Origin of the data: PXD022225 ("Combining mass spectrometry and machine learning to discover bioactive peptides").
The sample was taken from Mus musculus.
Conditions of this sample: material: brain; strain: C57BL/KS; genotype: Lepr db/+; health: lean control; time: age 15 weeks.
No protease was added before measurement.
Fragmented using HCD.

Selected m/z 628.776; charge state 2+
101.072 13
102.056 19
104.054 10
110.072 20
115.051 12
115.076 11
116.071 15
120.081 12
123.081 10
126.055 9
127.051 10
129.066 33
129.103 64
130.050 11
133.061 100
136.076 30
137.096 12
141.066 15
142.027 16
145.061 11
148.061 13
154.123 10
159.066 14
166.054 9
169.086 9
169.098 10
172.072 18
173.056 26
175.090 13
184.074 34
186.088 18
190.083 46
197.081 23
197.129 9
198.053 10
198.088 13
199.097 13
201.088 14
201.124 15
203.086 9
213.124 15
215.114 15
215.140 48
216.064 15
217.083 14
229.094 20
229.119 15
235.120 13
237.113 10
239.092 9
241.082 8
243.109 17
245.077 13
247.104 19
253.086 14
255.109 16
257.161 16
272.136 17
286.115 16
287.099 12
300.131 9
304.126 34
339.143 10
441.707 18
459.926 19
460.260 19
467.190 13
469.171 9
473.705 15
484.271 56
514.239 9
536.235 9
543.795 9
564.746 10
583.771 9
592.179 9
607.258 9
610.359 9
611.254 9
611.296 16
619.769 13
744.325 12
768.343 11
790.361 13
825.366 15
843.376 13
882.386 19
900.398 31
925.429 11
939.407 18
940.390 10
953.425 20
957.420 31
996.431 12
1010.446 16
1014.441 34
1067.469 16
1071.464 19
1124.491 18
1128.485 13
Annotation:
  133.061 y1
  190.083 y2
  304.126 y4
  1014.441 y11
  129.066 b2
  900.398 y9
  957.420 y10
  136.076 imm(Y)
  173.056 y2-NH3
  229.094 y3-H2O
  953.425 b11
  247.104 y3
  1071.464 y12
  186.088 b3
  172.072 y2-H2O
  1124.491 b14
  272.136 a5
  243.109 b4
  1010.446 b12
  286.115 y4-H2O
  1067.469 b13
  215.114 a4
  790.361 b10
  467.190 y5
  843.376 y8
  1128.485 y13
  101.072 a2
  619.769 precursor-H2O++
  115.051 y1-H2O
  287.099 y4-NH3
  925.429 a11
  564.746 y13++
  940.390 y10-NH3
  339.143 b6-H2O
  300.131 b5
  536.235 y12++
Match: AGGGGGGGRYYGGGN
Posterior probability: 99%
PTMs: none
Theoretical neutral mass: 1255.5330 Da
Matched intensity: 44%
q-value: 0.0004
Protein's organism: Mus musculus